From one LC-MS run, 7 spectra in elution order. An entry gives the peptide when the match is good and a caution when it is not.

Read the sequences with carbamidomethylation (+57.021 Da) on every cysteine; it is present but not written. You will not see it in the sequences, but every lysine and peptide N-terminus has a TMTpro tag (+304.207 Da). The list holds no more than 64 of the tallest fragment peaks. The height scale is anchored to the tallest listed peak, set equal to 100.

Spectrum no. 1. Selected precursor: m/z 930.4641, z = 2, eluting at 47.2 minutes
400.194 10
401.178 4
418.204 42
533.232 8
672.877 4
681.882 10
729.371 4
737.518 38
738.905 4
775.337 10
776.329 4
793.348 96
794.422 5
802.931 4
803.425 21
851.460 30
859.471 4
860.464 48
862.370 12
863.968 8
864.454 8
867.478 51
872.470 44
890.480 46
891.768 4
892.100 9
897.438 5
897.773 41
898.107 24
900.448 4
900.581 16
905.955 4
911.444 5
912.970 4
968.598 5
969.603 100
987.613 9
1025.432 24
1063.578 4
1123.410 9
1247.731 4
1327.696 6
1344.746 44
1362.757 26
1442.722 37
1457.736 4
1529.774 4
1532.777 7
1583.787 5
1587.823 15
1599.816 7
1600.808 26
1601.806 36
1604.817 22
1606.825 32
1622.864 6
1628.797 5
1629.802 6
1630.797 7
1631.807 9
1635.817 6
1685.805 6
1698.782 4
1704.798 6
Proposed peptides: {"KYS(ph)PYDNER": 0.99}
Theoretical neutral mass: 1858.9112 Da
Matched intensity: 44%
Peak annotations:
400.194 10 y3-H2O
401.178 4 y3-NH3
418.204 42 y3
533.232 8 y4
672.877 4 b6-H3PO4^2
681.882 10 ?
729.371 4 ?
737.518 38 b1
738.905 4 ?
775.337 10 y6-H2O
776.329 4 y6-NH3
793.348 96 y6
794.422 5 b8-H3PO4^2
802.931 4 ?
803.425 21 ?
851.460 30 ?
859.471 4 ?
860.464 48 ?
862.370 12 y7-H3PO4
863.968 8 ?
864.454 8 ?
867.478 51 ?
872.470 44 ?
890.480 46 ?
891.768 4 ?
892.100 9 ?
897.438 5 ?
897.773 41 ?
898.107 24 ?
900.448 4 ?
900.581 16 b2
905.955 4 ?
911.444 5 ?
912.970 4 ?
968.598 5 ?
969.603 100 b3-H3PO4
987.613 9 ?
1025.432 24 y8-H3PO4
1063.578 4 ?
1123.410 9 y8
1247.731 4 ?
1327.696 6 b5
1344.746 44 b6-H3PO4
1362.757 26 ?
1442.722 37 b6
1457.736 4 ?
1529.774 4 ?
1532.777 7 ?
1583.787 5 ?
1587.823 15 b8-H3PO4
1599.816 7 ?
1600.808 26 ?
1601.806 36 ?
1604.817 22 ?
1606.825 32 ?
1622.864 6 ?
1628.797 5 ?
1629.802 6 ?
1630.797 7 ?
1631.807 9 ?
1635.817 6 ?
1685.805 6 b8
1698.782 4 ?
1704.798 6 ?

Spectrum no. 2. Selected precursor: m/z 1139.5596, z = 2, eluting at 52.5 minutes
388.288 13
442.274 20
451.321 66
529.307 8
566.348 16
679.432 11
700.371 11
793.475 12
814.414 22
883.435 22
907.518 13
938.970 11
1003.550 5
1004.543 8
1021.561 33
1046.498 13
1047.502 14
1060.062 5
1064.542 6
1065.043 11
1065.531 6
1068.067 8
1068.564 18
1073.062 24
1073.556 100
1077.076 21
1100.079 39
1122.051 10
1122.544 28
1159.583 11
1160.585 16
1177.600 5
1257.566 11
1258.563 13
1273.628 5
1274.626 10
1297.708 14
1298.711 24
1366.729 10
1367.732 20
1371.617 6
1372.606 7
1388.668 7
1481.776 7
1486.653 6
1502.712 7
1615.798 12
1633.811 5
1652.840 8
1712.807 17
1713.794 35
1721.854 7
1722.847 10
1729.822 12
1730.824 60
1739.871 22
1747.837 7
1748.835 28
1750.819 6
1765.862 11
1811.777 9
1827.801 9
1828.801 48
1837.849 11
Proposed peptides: {"HSGNNS(ph)YINNNLDK": 0.99}
Theoretical neutral mass: 2277.1036 Da
Matched intensity: 35%
Peak annotations:
388.288 13 ?
442.274 20 b1
451.321 66 y1
529.307 8 b2
566.348 16 y2
679.432 11 y3
700.371 11 b4
793.475 12 y4
814.414 22 b5
883.435 22 b6-H3PO4
907.518 13 y5
938.970 11 ?
1003.550 5 y6-H2O
1004.543 8 y6-NH3
1021.561 33 y6
1046.498 13 b7-H3PO4
1047.502 14 b7-H3PO4 isotope
1060.062 5 ?
1064.542 6 ?
1065.043 11 ?
1065.531 6 ?
1068.067 8 ?
1068.564 18 ?
1073.062 24 ?
1073.556 100 ?
1077.076 21 ?
1100.079 39 ?
1122.051 10 ?
1122.544 28 ?
1159.583 11 b8-H3PO4
1160.585 16 b8-H3PO4 isotope
1177.600 5 ?
1257.566 11 b8
1258.563 13 b8 isotope
1273.628 5 b9-H3PO4
1274.626 10 ?
1297.708 14 y8
1298.711 24 ?
1366.729 10 y9-H3PO4
1367.732 20 ?
1371.617 6 ?
1372.606 7 ?
1388.668 7 ?
1481.776 7 ?
1486.653 6 ?
1502.712 7 ?
1615.798 12 ?
1633.811 5 ?
1652.840 8 ?
1712.807 17 ?
1713.794 35 ?
1721.854 7 ?
1722.847 10 ?
1729.822 12 b13-H3PO4
1730.824 60 ?
1739.871 22 ?
1747.837 7 ?
1748.835 28 ?
1750.819 6 ?
1765.862 11 ?
1811.777 9 ?
1827.801 9 b13
1828.801 48 ?
1837.849 11 ?

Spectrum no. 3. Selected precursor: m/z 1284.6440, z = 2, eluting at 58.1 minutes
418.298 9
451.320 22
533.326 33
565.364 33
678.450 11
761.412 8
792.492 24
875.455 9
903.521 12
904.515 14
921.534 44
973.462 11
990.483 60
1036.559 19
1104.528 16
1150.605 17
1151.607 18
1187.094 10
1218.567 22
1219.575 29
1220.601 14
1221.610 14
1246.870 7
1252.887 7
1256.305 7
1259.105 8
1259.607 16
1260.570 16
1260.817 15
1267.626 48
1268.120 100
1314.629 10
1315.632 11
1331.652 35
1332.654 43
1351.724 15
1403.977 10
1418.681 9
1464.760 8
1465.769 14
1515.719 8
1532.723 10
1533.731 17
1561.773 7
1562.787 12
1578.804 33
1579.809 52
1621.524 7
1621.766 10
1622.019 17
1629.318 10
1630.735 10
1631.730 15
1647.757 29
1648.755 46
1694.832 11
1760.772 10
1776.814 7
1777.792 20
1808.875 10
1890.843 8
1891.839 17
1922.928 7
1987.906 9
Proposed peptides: {"IDNNNDNNISNDENINK": 0.99}
Theoretical neutral mass: 2567.2709 Da
Matched intensity: 67%
Peak annotations:
418.298 9 b1
451.320 22 y1
533.326 33 b2
565.364 33 y2
678.450 11 y3
761.412 8 b4
792.492 24 y4
875.455 9 b5
903.521 12 y5-H2O
904.515 14 y5-NH3
921.534 44 y5
973.462 11 b6-NH3
990.483 60 b6
1036.559 19 y6
1104.528 16 b7
1150.605 17 y7
1151.607 18 y7 isotope
1187.094 10 ?
1218.567 22 b8
1219.575 29 b8 isotope
1220.601 14 y8-NH3
1221.610 14 y8-NH3 isotope
1246.870 7 ?
1252.887 7 ?
1256.305 7 ?
1259.105 8 ?
1259.607 16 ?
1260.570 16 ?
1260.817 15 ?
1267.626 48 ?
1268.120 100 ?
1314.629 10 b9-NH3
1315.632 11 b9-NH3 isotope
1331.652 35 b9
1332.654 43 b9 isotope
1351.724 15 ?
1403.977 10 ?
1418.681 9 b10
1464.760 8 y10
1465.769 14 ?
1515.719 8 ?
1532.723 10 b11
1533.731 17 b11 isotope
1561.773 7 y11-NH3
1562.787 12 y11-NH3 isotope
1578.804 33 y11
1579.809 52 y11 isotope
1621.524 7 ?
1621.766 10 ?
1622.019 17 ?
1629.318 10 ?
1630.735 10 b12-NH3
1631.730 15 b12-NH3 isotope
1647.757 29 b12
1648.755 46 b12 isotope
1694.832 11 ?
1760.772 10 ?
1776.814 7 ?
1777.792 20 ?
1808.875 10 ?
1890.843 8 b14
1891.839 17 b14 isotope
1922.928 7 ?
1987.906 9 ?

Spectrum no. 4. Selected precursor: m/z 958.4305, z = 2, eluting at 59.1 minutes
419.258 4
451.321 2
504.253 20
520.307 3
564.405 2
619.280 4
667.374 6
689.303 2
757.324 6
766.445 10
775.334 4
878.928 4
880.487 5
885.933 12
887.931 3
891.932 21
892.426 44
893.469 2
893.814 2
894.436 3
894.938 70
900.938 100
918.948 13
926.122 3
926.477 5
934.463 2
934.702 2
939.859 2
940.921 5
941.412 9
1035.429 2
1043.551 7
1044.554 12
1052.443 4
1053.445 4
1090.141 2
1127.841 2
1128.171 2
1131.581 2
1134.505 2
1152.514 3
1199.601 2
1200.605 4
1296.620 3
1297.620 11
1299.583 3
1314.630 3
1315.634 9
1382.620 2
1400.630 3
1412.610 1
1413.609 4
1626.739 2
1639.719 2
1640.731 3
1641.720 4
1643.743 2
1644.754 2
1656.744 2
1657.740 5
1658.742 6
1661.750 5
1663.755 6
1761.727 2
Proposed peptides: {"NTFVNYSS(ph)DNNTR": 0.45, "NTFVNYS(ph)SDNNTR": 0.40}
Positional isomers that this scan does not fully resolve.
Peak annotations for the leading candidate:
419.258 4 b1
451.321 2 ?
504.253 20 y4
520.307 3 b2
564.405 2 ?
619.280 4 y5
667.374 6 b3
689.303 2 ?
757.324 6 ?
766.445 10 b4
775.334 4 y7-H3PO4
878.928 4 ?
880.487 5 b5
885.933 12 ?
887.931 3 ?
891.932 21 ?
892.426 44 ?
893.469 2 ?
893.814 2 ?
894.436 3 ?
894.938 70 ?
900.938 100 ?
918.948 13 ?
926.122 3 ?
926.477 5 ?
934.463 2 ?
934.702 2 ?
939.859 2 ?
940.921 5 ?
941.412 9 ?
1035.429 2 ?
1043.551 7 b6
1044.554 12 ?
1052.443 4 y9-H3PO4
1053.445 4 y9-H3PO4 isotope
1090.141 2 ?
1127.841 2 ?
1128.171 2 ?
1131.581 2 ?
1134.505 2 ?
1152.514 3 ?
1199.601 2 b8-H3PO4
1200.605 4 ?
1296.620 3 ?
1297.620 11 ?
1299.583 3 ?
1314.630 3 b9-H3PO4
1315.634 9 ?
1382.620 2 ?
1400.630 3 ?
1412.610 1 b9
1413.609 4 ?
1626.739 2 ?
1639.719 2 ?
1640.731 3 ?
1641.720 4 ?
1643.743 2 ?
1644.754 2 ?
1656.744 2 ?
1657.740 5 ?
1658.742 6 ?
1661.750 5 ?
1663.755 6 ?
1761.727 2 ?

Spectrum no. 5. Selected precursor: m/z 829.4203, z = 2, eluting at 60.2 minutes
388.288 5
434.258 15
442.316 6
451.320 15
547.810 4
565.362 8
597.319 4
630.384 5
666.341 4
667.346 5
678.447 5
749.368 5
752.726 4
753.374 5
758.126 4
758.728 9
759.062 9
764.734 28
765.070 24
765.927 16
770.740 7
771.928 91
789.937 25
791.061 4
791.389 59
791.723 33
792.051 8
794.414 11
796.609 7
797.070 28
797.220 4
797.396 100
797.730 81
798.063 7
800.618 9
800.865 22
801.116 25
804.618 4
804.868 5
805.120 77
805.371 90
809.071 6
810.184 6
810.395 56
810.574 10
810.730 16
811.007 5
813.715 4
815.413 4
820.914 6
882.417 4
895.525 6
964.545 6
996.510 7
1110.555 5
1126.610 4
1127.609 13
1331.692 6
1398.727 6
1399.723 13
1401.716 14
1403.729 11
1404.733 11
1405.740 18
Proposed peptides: {"EYS(ph)SEINK": 0.45, "EYSS(ph)EINK": 0.40}
Positional isomers that this scan does not fully resolve.
Peak annotations for the leading candidate:
388.288 5 ?
434.258 15 b1
442.316 6 ?
451.320 15 y1
547.810 4 ?
565.362 8 y2
597.319 4 b2
630.384 5 ?
666.341 4 b3-H3PO4
667.346 5 ?
678.447 5 y3
749.368 5 ?
752.726 4 ?
753.374 5 b4-H3PO4
758.126 4 ?
758.728 9 ?
759.062 9 ?
764.734 28 ?
765.070 24 ?
765.927 16 ?
770.740 7 ?
771.928 91 ?
789.937 25 ?
791.061 4 ?
791.389 59 ?
791.723 33 ?
792.051 8 ?
794.414 11 ?
796.609 7 ?
797.070 28 ?
797.220 4 ?
797.396 100 ?
797.730 81 ?
798.063 7 ?
800.618 9 ?
800.865 22 ?
801.116 25 ?
804.618 4 ?
804.868 5 ?
805.120 77 ?
805.371 90 ?
809.071 6 ?
810.184 6 ?
810.395 56 ?
810.574 10 ?
810.730 16 ?
811.007 5 ?
813.715 4 ?
815.413 4 ?
820.914 6 precursor-NH3^2
882.417 4 b5-H3PO4
895.525 6 ?
964.545 6 ?
996.510 7 ?
1110.555 5 ?
1126.610 4 y7-H3PO4
1127.609 13 ?
1331.692 6 ?
1398.727 6 ?
1399.723 13 ?
1401.716 14 ?
1403.729 11 ?
1404.733 11 ?
1405.740 18 ?

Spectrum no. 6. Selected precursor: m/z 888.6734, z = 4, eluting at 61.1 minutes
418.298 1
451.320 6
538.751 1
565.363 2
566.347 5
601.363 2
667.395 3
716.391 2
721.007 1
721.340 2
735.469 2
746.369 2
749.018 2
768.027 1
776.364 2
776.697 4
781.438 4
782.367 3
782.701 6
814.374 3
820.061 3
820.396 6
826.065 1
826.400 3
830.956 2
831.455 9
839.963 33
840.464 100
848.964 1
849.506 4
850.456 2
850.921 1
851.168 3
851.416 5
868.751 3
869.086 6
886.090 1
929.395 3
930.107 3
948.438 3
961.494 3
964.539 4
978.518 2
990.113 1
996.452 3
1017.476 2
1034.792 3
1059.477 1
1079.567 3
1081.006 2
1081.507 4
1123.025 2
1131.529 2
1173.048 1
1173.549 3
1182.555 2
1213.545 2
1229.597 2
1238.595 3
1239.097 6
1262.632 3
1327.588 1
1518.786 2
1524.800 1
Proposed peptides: {"YYDNLNVHEHTNNNQTTLQS(ph)NTDK": 0.90}
Theoretical neutral mass: 3550.6611 Da
Matched intensity: 23%
Peak annotations:
418.298 1 ?
451.320 6 y1
538.751 1 y6^2
565.363 2 ?
566.347 5 y2
601.363 2 ?
667.395 3 y3
716.391 2 ?
721.007 1 b15^3
721.340 2 b15^3 isotope
735.469 2 ?
746.369 2 b3
749.018 2 ?
768.027 1 ?
776.364 2 ?
776.697 4 ?
781.438 4 y4
782.367 3 ?
782.701 6 ?
814.374 3 ?
820.061 3 ?
820.396 6 ?
826.065 1 b18^3
826.400 3 b18^3 isotope
830.956 2 ?
831.455 9 ?
839.963 33 ?
840.464 100 ?
848.964 1 ?
849.506 4 ?
850.456 2 y5-H3PO4
850.921 1 ?
851.168 3 ?
851.416 5 ?
868.751 3 b19^3
869.086 6 b19^3 isotope
886.090 1 ?
929.395 3 ?
930.107 3 ?
948.438 3 y5
961.494 3 ?
964.539 4 ?
978.518 2 y6-H3PO4
990.113 1 ?
996.452 3 ?
1017.476 2 ?
1034.792 3 ?
1059.477 1 y6-NH3
1079.567 3 ?
1081.006 2 b15^2
1081.507 4 b15^2 isotope
1123.025 2 b16-NH3^2
1131.529 2 b16^2
1173.048 1 b17-H2O^2
1173.549 3 b17-NH3^2
1182.555 2 ?
1213.545 2 ?
1229.597 2 b18-H2O^2
1238.595 3 b18^2
1239.097 6 b18^2 isotope
1262.632 3 ?
1327.588 1 ?
1518.786 2 ?
1524.800 1 ?

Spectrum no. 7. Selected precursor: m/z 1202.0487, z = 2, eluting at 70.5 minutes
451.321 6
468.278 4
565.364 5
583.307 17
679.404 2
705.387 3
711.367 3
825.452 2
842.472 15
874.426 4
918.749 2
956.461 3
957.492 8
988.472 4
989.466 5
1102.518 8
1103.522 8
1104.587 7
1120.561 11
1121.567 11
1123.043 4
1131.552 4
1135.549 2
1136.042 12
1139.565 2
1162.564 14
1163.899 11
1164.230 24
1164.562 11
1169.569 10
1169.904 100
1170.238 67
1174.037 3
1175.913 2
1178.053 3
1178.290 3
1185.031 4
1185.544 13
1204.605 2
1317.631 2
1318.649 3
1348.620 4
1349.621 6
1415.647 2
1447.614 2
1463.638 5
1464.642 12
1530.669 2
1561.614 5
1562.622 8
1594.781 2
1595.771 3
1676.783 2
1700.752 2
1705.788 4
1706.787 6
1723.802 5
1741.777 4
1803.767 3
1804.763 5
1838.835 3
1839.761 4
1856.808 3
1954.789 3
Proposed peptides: {"YDQYNNT(ph)YDYNNK": 0.99}
Theoretical neutral mass: 2402.0713 Da
Matched intensity: 32%
Peak annotations:
451.321 6 y1
468.278 4 b1
565.364 5 y2
583.307 17 b2
679.404 2 y3
705.387 3 ?
711.367 3 b3
825.452 2 y4-NH3
842.472 15 y4
874.426 4 b4
918.749 2 ?
956.461 3 ?
957.492 8 y5
988.472 4 b5
989.466 5 b5 isotope
1102.518 8 b6
1103.522 8 b6 isotope
1104.587 7 ?
1120.561 11 y6
1121.567 11 y6 isotope
1123.043 4 ?
1131.552 4 ?
1135.549 2 ?
1136.042 12 ?
1139.565 2 ?
1162.564 14 ?
1163.899 11 ?
1164.230 24 ?
1164.562 11 ?
1169.569 10 ?
1169.904 100 ?
1170.238 67 ?
1174.037 3 ?
1175.913 2 ?
1178.053 3 ?
1178.290 3 ?
1185.031 4 ?
1185.544 13 b7-H3PO4
1204.605 2 ?
1317.631 2 y8-H3PO4
1318.649 3 ?
1348.620 4 b8-H3PO4
1349.621 6 b8-H3PO4 isotope
1415.647 2 ?
1447.614 2 ?
1463.638 5 b9-H3PO4
1464.642 12 ?
1530.669 2 ?
1561.614 5 b9
1562.622 8 b9 isotope
1594.781 2 ?
1595.771 3 ?
1676.783 2 ?
1700.752 2 ?
1705.788 4 ?
1706.787 6 ?
1723.802 5 ?
1741.777 4 ?
1803.767 3 y11-NH3
1804.763 5 y11-NH3 isotope
1838.835 3 ?
1839.761 4 ?
1856.808 3 ?
1954.789 3 ?

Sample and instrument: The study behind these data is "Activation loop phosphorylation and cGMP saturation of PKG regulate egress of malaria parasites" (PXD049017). Derived from Plasmodium falciparum 3D7. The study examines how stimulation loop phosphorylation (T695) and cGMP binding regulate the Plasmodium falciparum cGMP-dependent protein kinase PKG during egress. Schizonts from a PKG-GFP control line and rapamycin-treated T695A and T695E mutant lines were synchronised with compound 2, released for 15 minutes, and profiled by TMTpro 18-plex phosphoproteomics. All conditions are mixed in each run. Recorded for this sample: strain: 3D7; material: schizonts; treatment: compound 2 for 2 h then washout for 15 min; extract: phosphopeptides (SMOAC TiO2 and Fe-NTA), high pH reversed-phase fraction; tmt mix: PKG-GFP control, pkg T695A and pkg T695E lines (rapamycin treated), 3 biological x 2 technical replicates; fraction: 4. The protease used was trypsin. Instrument: Orbitrap Eclipse; fragmentation: CID.